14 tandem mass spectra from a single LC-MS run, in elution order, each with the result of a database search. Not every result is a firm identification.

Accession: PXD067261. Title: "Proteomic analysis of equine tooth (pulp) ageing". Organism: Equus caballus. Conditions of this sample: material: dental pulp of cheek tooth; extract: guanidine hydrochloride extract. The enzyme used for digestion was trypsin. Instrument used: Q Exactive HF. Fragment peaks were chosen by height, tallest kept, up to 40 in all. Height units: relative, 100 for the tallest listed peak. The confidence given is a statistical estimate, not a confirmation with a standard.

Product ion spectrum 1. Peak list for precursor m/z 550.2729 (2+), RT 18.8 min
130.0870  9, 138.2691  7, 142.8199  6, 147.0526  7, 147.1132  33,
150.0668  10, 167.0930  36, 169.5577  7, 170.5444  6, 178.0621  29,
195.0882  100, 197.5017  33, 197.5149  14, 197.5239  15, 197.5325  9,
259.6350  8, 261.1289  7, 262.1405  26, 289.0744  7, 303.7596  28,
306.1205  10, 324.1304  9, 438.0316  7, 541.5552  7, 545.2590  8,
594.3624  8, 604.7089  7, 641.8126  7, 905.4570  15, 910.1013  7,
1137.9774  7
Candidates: {"GHEGVTSAVDK": "90%"}
Peak identities:
130.0870  9 (y1-NH3), 138.2691  7 (?), 142.8199  6 (?), 147.0526  7 (?), 147.1132  33 (y1),
150.0668  10 (?), 167.0930  36 (a2), 169.5577  7 (?), 170.5444  6 (?), 178.0621  29 (?),
195.0882  100 (b2), 197.5017  33 (?), 197.5149  14 (?), 197.5239  15 (?), 197.5325  9 (?),
259.6350  8 (?), 261.1289  7 (?), 262.1405  26 (y2), 289.0744  7 (?), 303.7596  28 (?),
306.1205  10 (b3-H2O), 324.1304  9 (b3), 438.0316  7 (?), 541.5552  7 (?), 545.2590  8 (?),
594.3624  8 (?), 604.7089  7 (?), 641.8126  7 (?), 905.4570  15 (y9), 910.1013  7 (?),
1137.9774  7 (?)

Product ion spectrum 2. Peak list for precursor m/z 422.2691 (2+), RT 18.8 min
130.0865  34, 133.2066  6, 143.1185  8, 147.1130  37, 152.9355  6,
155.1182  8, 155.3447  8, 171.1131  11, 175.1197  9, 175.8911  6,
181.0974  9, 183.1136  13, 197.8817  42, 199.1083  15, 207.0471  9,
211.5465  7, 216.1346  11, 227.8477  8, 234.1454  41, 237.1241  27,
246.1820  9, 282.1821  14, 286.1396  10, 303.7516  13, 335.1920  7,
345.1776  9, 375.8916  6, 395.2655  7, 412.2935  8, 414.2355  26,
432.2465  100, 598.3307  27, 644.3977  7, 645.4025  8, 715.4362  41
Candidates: {"KAVLPTSK": "99%"}
Peak identities:
130.0865  34 (y1-NH3), 133.2066  6 (?), 143.1185  8 (int AV-CO), 147.1130  37 (y1), 152.9355  6 (?),
155.1182  8 (?), 155.3447  8 (?), 171.1131  11 (int AV), 175.1197  9 (?), 175.8911  6 (?),
181.0974  9 (int PT-H2O), 183.1136  13 (b2-NH3), 197.8817  42 (?), 199.1083  15 (int PT), 207.0471  9 (?),
211.5465  7 (?), 216.1346  11 (y2-H2O), 227.8477  8 (?), 234.1454  41 (y2), 237.1241  27 (?),
246.1820  9 (?), 282.1821  14 (b3-NH3), 286.1396  10 (int PTS), 303.7516  13 (?), 335.1920  7 (y3),
345.1776  9 (?), 375.8916  6 (?), 395.2655  7 (b4-NH3), 412.2935  8 (b4), 414.2355  26 (y4-H2O),
432.2465  100 (y4), 598.3307  27 (?), 644.3977  7 (y6), 645.4025  8 (?), 715.4362  41 (y7)

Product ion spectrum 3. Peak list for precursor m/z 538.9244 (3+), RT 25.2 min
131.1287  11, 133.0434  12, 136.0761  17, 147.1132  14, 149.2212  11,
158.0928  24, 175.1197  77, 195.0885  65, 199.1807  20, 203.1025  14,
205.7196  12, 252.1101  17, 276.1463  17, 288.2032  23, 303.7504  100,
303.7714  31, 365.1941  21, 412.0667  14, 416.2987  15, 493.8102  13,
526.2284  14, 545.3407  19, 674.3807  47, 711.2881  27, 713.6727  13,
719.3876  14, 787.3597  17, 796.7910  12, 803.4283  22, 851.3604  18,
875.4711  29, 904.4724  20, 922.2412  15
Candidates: {"HNLC(+57.02)GETEEEKIR": "99%"}
Peak identities:
131.1287  11 (?), 133.0434  12 (imm(C(cam))), 136.0761  17 (?), 147.1132  14 (?), 149.2212  11 (?),
158.0928  24 (y1-NH3), 175.1197  77 (y1), 195.0885  65 (?), 199.1807  20 (?), 203.1025  14 (?),
205.7196  12 (?), 252.1101  17 (b2), 276.1463  17 (?), 288.2032  23 (y2), 303.7504  100 (?),
303.7714  31 (?), 365.1941  21 (b3), 412.0667  14 (?), 416.2987  15 (y3), 493.8102  13 (?),
526.2284  14 (?), 545.3407  19 (y4), 674.3807  47 (y5), 711.2881  27 (b6), 713.6727  13 (?),
719.3876  14 (?), 787.3597  17 (?), 796.7910  12 (?), 803.4283  22 (y6), 851.3604  18 (?),
875.4711  29 (?), 904.4724  20 (y7), 922.2412  15 (?)

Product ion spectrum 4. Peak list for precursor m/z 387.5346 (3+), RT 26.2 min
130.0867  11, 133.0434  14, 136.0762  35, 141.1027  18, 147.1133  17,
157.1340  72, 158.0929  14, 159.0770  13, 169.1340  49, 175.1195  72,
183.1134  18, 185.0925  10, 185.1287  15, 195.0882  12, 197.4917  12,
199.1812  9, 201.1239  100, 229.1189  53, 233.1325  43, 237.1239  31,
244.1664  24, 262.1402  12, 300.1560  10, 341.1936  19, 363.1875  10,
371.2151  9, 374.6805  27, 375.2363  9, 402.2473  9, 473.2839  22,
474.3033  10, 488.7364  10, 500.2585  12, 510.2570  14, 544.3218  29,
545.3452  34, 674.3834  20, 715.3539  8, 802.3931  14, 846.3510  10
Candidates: {"ALLDAC(+57.02)EGRR": "90%"}
Peak identities:
130.0867  11 (?), 133.0434  14 (imm(C(cam))), 136.0762  35 (?), 141.1027  18 (?), 147.1133  17 (?),
157.1340  72 (a2), 158.0929  14 (y1-NH3), 159.0770  13 (?), 169.1340  49 (?), 175.1195  72 (y1),
183.1134  18 (?), 185.0925  10 (?), 185.1287  15 (b2), 195.0882  12 (?), 197.4917  12 (?),
199.1812  9 (?), 201.1239  100 (?), 229.1189  53 (?), 233.1325  43 (?), 237.1239  31 (?),
244.1664  24 (?), 262.1402  12 (?), 300.1560  10 (?), 341.1936  19 (?), 363.1875  10 (?),
371.2151  9 (y3-NH3), 374.6805  27 (y6++), 375.2363  9 (?), 402.2473  9 (?), 473.2839  22 (?),
474.3033  10 (?), 488.7364  10 (y8++), 500.2585  12 (y4-NH3), 510.2570  14 (?), 544.3218  29 (?),
545.3452  34 (?), 674.3834  20 (?), 715.3539  8 (?), 802.3931  14 (?), 846.3510  10 (y7-NH3)
Further peaks fit a co-eluting peptide: VEAVLSR (2+), giving b2 (229.1189) | b3 (300.1560) | y3 (375.2363) | y4 (474.3033) | y6 (674.3834)

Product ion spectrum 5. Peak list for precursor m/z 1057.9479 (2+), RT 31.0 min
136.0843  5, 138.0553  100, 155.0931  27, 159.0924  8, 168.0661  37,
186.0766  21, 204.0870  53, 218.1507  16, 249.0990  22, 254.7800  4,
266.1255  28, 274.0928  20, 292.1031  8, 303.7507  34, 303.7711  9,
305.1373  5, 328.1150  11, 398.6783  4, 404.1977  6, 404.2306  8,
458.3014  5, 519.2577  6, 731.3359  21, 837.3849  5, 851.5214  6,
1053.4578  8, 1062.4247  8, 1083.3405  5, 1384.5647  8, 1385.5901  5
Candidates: {"HQTVEQNTDGC(+57.02)NPDDWAK": "90%"}
Peak identities:
136.0843  5 (?), 138.0553  100 (?), 155.0931  27 (?), 159.0924  8 (imm(W)), 168.0661  37 (?),
186.0766  21 (?), 204.0870  53 (?), 218.1507  16 (y2), 249.0990  22 (b2-NH3), 254.7800  4 (?),
266.1255  28 (b2), 274.0928  20 (?), 292.1031  8 (?), 303.7507  34 (?), 303.7711  9 (?),
305.1373  5 (?), 328.1150  11 (int PDD), 398.6783  4 (?), 404.1977  6 (?), 404.2306  8 (y3),
458.3014  5 (?), 519.2577  6 (y4), 731.3359  21 (y6), 837.3849  5 (b7), 851.5214  6 (?),
1053.4578  8 (b9), 1062.4247  8 (y9), 1083.3405  5 (?), 1384.5647  8 (b12), 1385.5901  5 (?)

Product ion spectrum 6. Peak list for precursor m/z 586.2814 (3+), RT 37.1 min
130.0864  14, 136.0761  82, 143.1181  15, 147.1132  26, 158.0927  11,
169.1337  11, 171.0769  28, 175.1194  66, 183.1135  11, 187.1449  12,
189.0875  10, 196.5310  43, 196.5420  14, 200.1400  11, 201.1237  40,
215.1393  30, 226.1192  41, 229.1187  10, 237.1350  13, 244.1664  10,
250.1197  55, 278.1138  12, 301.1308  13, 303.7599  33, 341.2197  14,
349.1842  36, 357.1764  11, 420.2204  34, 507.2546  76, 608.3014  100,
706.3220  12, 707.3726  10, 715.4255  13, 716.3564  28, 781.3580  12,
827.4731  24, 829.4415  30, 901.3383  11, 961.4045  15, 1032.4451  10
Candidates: {"ELYHYADSAVTSASSR": "90%"}
Peak identities:
130.0864  14 (?), 136.0761  82 (imm(Y)), 143.1181  15 (?), 147.1132  26 (?), 158.0927  11 (y1-NH3),
169.1337  11 (?), 171.0769  28 (int TS-H2O), 175.1194  66 (y1), 183.1135  11 (int VT-H2O), 187.1449  12 (?),
189.0875  10 (int TS), 196.5310  43 (?), 196.5420  14 (?), 200.1400  11 (?), 201.1237  40 (int VT),
215.1393  30 (a2), 226.1192  41 (?), 229.1187  10 (?), 237.1350  13 (?), 244.1664  10 (?),
250.1197  55 (?), 278.1138  12 (?), 301.1308  13 (int YH), 303.7599  33 (?), 341.2197  14 (?),
349.1842  36 (y3), 357.1764  11 (?), 420.2204  34 (y4), 507.2546  76 (y5), 608.3014  100 (y6),
706.3220  12 (b5), 707.3726  10 (y7), 715.4255  13 (?), 716.3564  28 (?), 781.3580  12 (?),
827.4731  24 (?), 829.4415  30 (?), 901.3383  11 (?), 961.4045  15 (b8-H2O), 1032.4451  10 (b9-H2O)

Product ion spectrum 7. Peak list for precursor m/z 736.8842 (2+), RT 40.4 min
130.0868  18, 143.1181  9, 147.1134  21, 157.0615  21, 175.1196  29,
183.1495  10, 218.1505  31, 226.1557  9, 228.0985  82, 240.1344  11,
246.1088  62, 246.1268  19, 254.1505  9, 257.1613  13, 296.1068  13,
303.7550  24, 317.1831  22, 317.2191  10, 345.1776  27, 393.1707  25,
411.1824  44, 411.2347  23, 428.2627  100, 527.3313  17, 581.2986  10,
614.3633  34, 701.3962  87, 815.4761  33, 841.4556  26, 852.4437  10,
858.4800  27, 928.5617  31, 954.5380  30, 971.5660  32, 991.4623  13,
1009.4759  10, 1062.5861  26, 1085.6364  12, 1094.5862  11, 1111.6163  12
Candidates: {"C(+57.02)LHPLASETFVAK": "99%"}
Peak identities:
130.0868  18 (y1-NH3), 143.1181  9 (?), 147.1134  21 (y1), 157.0615  21 (?), 175.1196  29 (?),
183.1495  10 (?), 218.1505  31 (y2), 226.1557  9 (?), 228.0985  82 (?), 240.1344  11 (?),
246.1088  62 (?), 246.1268  19 (a2), 254.1505  9 (?), 257.1613  13 (?), 296.1068  13 (?),
303.7550  24 (?), 317.1831  22 (?), 317.2191  10 (y3), 345.1776  27 (?), 393.1707  25 (b3-H2O),
411.1824  44 (b3), 411.2347  23 (?), 428.2627  100 (?), 527.3313  17 (?), 581.2986  10 (?),
614.3633  34 (?), 701.3962  87 (?), 815.4761  33 (?), 841.4556  26 (?), 852.4437  10 (y8),
858.4800  27 (?), 928.5617  31 (?), 954.5380  30 (?), 971.5660  32 (?), 991.4623  13 (b9-H2O),
1009.4759  10 (b9), 1062.5861  26 (y10), 1085.6364  12 (?), 1094.5862  11 (?), 1111.6163  12 (?)

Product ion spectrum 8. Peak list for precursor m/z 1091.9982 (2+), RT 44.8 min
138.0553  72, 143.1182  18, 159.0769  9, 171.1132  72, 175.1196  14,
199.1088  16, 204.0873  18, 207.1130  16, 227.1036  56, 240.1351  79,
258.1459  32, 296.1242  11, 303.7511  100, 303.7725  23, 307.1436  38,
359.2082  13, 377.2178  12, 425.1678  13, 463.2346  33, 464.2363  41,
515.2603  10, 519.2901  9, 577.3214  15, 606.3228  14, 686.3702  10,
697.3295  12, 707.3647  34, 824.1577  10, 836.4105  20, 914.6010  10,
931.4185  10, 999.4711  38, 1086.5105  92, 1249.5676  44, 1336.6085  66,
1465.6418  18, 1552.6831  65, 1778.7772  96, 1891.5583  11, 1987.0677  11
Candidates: {"VASFPESESYSYETSTATAR": "99%"}
Peak identities:
138.0553  72 (?), 143.1182  18 (a2), 159.0769  9 (int AS), 171.1132  72 (b2), 175.1196  14 (y1),
199.1088  16 (int PE-CO), 204.0873  18 (?), 207.1130  16 (?), 227.1036  56 (int PE), 240.1351  79 (b3-H2O),
258.1459  32 (b3), 296.1242  11 (?), 303.7511  100 (?), 303.7725  23 (?), 307.1436  38 (?),
359.2082  13 (?), 377.2178  12 (?), 425.1678  13 (?), 463.2346  33 (?), 464.2363  41 (?),
515.2603  10 (?), 519.2901  9 (y5), 577.3214  15 (?), 606.3228  14 (y6), 686.3702  10 (?),
697.3295  12 (?), 707.3647  34 (y7), 824.1577  10 (?), 836.4105  20 (y8), 914.6010  10 (?),
931.4185  10 (?), 999.4711  38 (y9), 1086.5105  92 (y10), 1249.5676  44 (y11), 1336.6085  66 (y12),
1465.6418  18 (y13), 1552.6831  65 (y14), 1778.7772  96 (y16), 1891.5583  11 (?), 1987.0677  11 (?)

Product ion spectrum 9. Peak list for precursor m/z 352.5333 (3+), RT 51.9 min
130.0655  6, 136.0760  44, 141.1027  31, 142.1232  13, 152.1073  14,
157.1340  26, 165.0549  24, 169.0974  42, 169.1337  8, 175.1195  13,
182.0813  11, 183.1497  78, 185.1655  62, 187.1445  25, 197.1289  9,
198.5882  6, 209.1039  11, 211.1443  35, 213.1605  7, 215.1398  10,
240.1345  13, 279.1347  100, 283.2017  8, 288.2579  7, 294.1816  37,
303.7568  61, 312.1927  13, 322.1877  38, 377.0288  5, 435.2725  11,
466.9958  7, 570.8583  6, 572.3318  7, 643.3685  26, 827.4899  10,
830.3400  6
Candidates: {"MPALAHIFR": "90%"}
Peak identities:
130.0655  6 (?), 136.0760  44 (?), 141.1027  31 (?), 142.1232  13 (?), 152.1073  14 (?),
157.1340  26 (?), 165.0549  24 (?), 169.0974  42 (?), 169.1337  8 (?), 175.1195  13 (y1),
182.0813  11 (?), 183.1497  78 (?), 185.1655  62 (?), 187.1445  25 (?), 197.1289  9 (?),
198.5882  6 (?), 209.1039  11 (?), 211.1443  35 (?), 213.1605  7 (?), 215.1398  10 (?),
240.1345  13 (?), 279.1347  100 (?), 283.2017  8 (?), 288.2579  7 (?), 294.1816  37 (?),
303.7568  61 (?), 312.1927  13 (?), 322.1877  38 (y2), 377.0288  5 (?), 435.2725  11 (y3),
466.9958  7 (?), 570.8583  6 (?), 572.3318  7 (y4), 643.3685  26 (y5), 827.4899  10 (y7),
830.3400  6 (?)

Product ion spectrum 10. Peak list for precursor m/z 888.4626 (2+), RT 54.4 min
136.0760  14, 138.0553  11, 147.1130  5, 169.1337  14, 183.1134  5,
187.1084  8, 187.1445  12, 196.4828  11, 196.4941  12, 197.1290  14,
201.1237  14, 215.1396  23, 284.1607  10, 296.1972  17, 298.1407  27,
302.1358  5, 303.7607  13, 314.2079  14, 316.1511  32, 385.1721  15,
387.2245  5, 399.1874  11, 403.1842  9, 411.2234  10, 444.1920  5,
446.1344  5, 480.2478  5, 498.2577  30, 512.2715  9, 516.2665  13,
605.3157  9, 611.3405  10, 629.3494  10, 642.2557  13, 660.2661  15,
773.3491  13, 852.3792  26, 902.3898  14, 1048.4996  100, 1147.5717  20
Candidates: {"LSDVTLVPVSC(+57.02)SELEK": "99%"}
Peak identities:
136.0760  14 (?), 138.0553  11 (?), 147.1130  5 (y1), 169.1337  14 (int VP-CO), 183.1134  5 (b2-H2O),
187.1084  8 (int VS), 187.1445  12 (int TL-CO), 196.4828  11 (?), 196.4941  12 (?), 197.1290  14 (int VP),
201.1237  14 (b2), 215.1396  23 (int TL), 284.1607  10 (int PVS), 296.1972  17 (int VPV), 298.1407  27 (b3-H2O),
302.1358  5 (int SDV), 303.7607  13 (?), 314.2079  14 (int VTL), 316.1511  32 (b3), 385.1721  15 (?),
387.2245  5 (?), 399.1874  11 (?), 403.1842  9 (int SDVT), 411.2234  10 (?), 444.1920  5 (int PVSC(+57.02)),
446.1344  5 (?), 480.2478  5 (?), 498.2577  30 (b5-H2O), 512.2715  9 (?), 516.2665  13 (b5),
605.3157  9 (y5), 611.3405  10 (b6-H2O), 629.3494  10 (b6), 642.2557  13 (?), 660.2661  15 (int PVSC(+57.02)SE),
773.3491  13 (?), 852.3792  26 (y7), 902.3898  14 (?), 1048.4996  100 (y9), 1147.5717  20 (y10)

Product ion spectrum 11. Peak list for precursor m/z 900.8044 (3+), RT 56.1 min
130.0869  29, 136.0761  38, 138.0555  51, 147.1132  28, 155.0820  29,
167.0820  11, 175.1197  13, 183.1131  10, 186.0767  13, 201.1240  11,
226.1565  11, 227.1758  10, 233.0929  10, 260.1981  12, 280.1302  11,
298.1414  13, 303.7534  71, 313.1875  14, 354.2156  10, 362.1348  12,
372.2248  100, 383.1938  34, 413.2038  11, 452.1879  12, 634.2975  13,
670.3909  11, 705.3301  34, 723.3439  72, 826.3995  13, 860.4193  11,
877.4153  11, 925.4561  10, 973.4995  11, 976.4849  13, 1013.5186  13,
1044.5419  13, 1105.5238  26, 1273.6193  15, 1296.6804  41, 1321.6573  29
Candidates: {"GAHGEVTAPGVEVSLPSVEVDAQVPGAK": "90%"}
Peak identities:
130.0869  29 (y1-NH3), 136.0761  38 (?), 138.0555  51 (?), 147.1132  28 (y1), 155.0820  29 (int PG),
167.0820  11 (?), 175.1197  13 (?), 183.1131  10 (?), 186.0767  13 (?), 201.1240  11 (y2-NH3),
226.1565  11 (?), 227.1758  10 (?), 233.0929  10 (?), 260.1981  12 (?), 280.1302  11 (?),
298.1414  13 (?), 303.7534  71 (?), 313.1875  14 (?), 354.2156  10 (y4-H2O), 362.1348  12 (?),
372.2248  100 (y4), 383.1938  34 (int PGVE), 413.2038  11 (int PSVE), 452.1879  12 (b5), 634.2975  13 (b7-H2O),
670.3909  11 (y7), 705.3301  34 (b8-H2O), 723.3439  72 (b8), 826.3995  13 (?), 860.4193  11 (?),
877.4153  11 (b10), 925.4561  10 (?), 973.4995  11 (?), 976.4849  13 (b11), 1013.5186  13 (y10),
1044.5419  13 (?), 1105.5238  26 (b12), 1273.6193  15 (b14-H2O), 1296.6804  41 (y13), 1321.6573  29 (?)

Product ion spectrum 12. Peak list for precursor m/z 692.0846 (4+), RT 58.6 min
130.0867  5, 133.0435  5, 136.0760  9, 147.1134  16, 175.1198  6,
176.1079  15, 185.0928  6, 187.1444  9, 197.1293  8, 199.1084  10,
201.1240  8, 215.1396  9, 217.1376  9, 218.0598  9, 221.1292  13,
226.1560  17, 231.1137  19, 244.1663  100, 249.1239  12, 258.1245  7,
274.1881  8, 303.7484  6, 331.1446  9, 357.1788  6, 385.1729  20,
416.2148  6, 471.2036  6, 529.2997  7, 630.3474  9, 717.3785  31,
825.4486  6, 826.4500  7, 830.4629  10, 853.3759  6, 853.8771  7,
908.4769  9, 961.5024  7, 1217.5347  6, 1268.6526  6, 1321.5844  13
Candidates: {"C(+57.02)GLGTPHTSHC(+57.02)LPTGEVMISTLGDPK": "90%"}
Peak identities:
130.0867  5 (y1-NH3), 133.0435  5 (a1), 136.0760  9 (?), 147.1134  16 (y1), 175.1198  6 (?),
176.1079  15 (?), 185.0928  6 (?), 187.1444  9 (int TL-CO), 197.1293  8 (int TL-H2O), 199.1084  10 (int TP),
201.1240  8 (int IS), 215.1396  9 (int TL), 217.1376  9 (?), 218.0598  9 (b2), 221.1292  13 (?),
226.1560  17 (y2-H2O), 231.1137  19 (?), 244.1663  100 (y2), 249.1239  12 (?), 258.1245  7 (?),
274.1881  8 (?), 303.7484  6 (?), 331.1446  9 (b3), 357.1788  6 (?), 385.1729  20 (int PTGE),
416.2148  6 (y4), 471.2036  6 (b5-H2O), 529.2997  7 (y5), 630.3474  9 (y6), 717.3785  31 (y7),
825.4486  6 (?), 826.4500  7 (?), 830.4629  10 (y8), 853.3759  6 (b16++), 853.8771  7 (b16++ iso1),
908.4769  9 (?), 961.5024  7 (y9), 1217.5347  6 (?), 1268.6526  6 (?), 1321.5844  13 (b12)

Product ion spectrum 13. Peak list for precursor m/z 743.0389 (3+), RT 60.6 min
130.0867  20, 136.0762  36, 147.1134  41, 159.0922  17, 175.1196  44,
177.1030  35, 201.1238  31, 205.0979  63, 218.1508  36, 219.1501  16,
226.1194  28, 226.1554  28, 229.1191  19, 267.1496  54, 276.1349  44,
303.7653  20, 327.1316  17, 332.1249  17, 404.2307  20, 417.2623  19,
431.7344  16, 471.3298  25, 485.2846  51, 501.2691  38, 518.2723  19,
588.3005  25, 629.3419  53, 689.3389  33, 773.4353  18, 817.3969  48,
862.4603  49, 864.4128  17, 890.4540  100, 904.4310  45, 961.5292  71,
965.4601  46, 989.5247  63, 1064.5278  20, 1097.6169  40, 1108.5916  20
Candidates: {"FFDSFGDLSNPGAVMGNPKVK": "60%"}
Peak identities:
130.0867  20 (y1-NH3), 136.0762  36 (?), 147.1134  41 (y1), 159.0922  17 (?), 175.1196  44 (?),
177.1030  35 (?), 201.1238  31 (?), 205.0979  63 (?), 218.1508  36 (?), 219.1501  16 (?),
226.1194  28 (?), 226.1554  28 (?), 229.1191  19 (?), 267.1496  54 (a2), 276.1349  44 (?),
303.7653  20 (?), 327.1316  17 (?), 332.1249  17 (?), 404.2307  20 (?), 417.2623  19 (?),
431.7344  16 (?), 471.3298  25 (y4), 485.2846  51 (?), 501.2691  38 (?), 518.2723  19 (?),
588.3005  25 (?), 629.3419  53 (?), 689.3389  33 (?), 773.4353  18 (y7), 817.3969  48 (?),
862.4603  49 (?), 864.4128  17 (?), 890.4540  100 (?), 904.4310  45 (?), 961.5292  71 (?),
965.4601  46 (?), 989.5247  63 (?), 1064.5278  20 (?), 1097.6169  40 (y11), 1108.5916  20 (?)

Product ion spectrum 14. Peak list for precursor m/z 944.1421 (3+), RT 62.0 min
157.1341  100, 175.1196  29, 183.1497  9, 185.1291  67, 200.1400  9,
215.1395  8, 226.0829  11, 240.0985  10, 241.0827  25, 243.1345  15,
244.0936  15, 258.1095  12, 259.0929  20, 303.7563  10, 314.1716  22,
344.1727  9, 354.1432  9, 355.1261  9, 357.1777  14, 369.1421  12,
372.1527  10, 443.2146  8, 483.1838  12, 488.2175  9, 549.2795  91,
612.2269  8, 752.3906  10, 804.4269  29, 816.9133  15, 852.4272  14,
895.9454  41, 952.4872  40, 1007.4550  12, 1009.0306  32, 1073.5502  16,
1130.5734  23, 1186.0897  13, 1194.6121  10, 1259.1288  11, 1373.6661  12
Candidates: {"ALEEQNELLSAELGGLRAQSGDTSWR": "99%"}
Peak identities:
157.1341  100 (a2), 175.1196  29 (y1), 183.1497  9 (?), 185.1291  67 (b2), 200.1400  9 (?),
215.1395  8 (int LE-CO), 226.0829  11 (int NE-H2O), 240.0985  10 (int EQ-H2O), 241.0827  25 (int EE-H2O), 243.1345  15 (int LE),
244.0936  15 (int NE), 258.1095  12 (int EQ), 259.0929  20 (int EE), 303.7563  10 (?), 314.1716  22 (b3),
344.1727  9 (y2-NH3), 354.1432  9 (int EQN-H2O), 355.1261  9 (?), 357.1777  14 (int NEL), 369.1421  12 (?),
372.1527  10 (int EQN), 443.2146  8 (b4), 483.1838  12 (?), 488.2175  9 (?), 549.2795  91 (y4),
612.2269  8 (?), 752.3906  10 (y14++), 804.4269  29 (?), 816.9133  15 (y15++), 852.4272  14 (y16++),
895.9454  41 (y17++), 952.4872  40 (y18++), 1007.4550  12 (y9), 1009.0306  32 (y19++), 1073.5502  16 (y20++),
1130.5734  23 (y21++), 1186.0897  13 (y22-NH3++), 1194.6121  10 (y22++), 1259.1288  11 (y23++), 1373.6661  12 (y13-NH3)